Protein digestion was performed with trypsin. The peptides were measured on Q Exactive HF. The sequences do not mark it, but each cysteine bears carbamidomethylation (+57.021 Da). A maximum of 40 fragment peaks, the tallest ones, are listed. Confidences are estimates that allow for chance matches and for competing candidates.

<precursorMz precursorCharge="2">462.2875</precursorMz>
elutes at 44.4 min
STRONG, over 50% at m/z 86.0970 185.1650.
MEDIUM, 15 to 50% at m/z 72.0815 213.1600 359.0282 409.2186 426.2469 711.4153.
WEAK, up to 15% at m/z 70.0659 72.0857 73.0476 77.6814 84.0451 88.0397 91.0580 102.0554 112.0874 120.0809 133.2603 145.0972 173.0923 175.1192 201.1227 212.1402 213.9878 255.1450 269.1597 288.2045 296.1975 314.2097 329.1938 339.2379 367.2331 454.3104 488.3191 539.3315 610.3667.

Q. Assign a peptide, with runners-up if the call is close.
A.
#1 LVTAIPGPR, probability 99%

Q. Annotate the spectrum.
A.
86.0970 imm L/I
185.1650 a(2)
72.0815 imm V
426.2469 y(4)
711.4153 y(7)
409.2186 y(4)-NH3
213.1600 b(2)
173.0923 int TA
70.0659 imm P
175.1192 y(1)
610.3667 y(6)
255.1450 y(2)-NH3
539.3315 y(5)
296.1975 b(3)-H2O
145.0972 int TA-CO
367.2331 b(4)-H2O
314.2097 b(3)
112.0874 imm R-NH3
329.1938 y(3)
201.1227 int VT

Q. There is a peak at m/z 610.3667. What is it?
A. m/z 610.3667 is y(6): the last 6 residues (AIPGPR), charge 1+.

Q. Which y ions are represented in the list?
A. y1, y3, y4, y5, y6 and y7.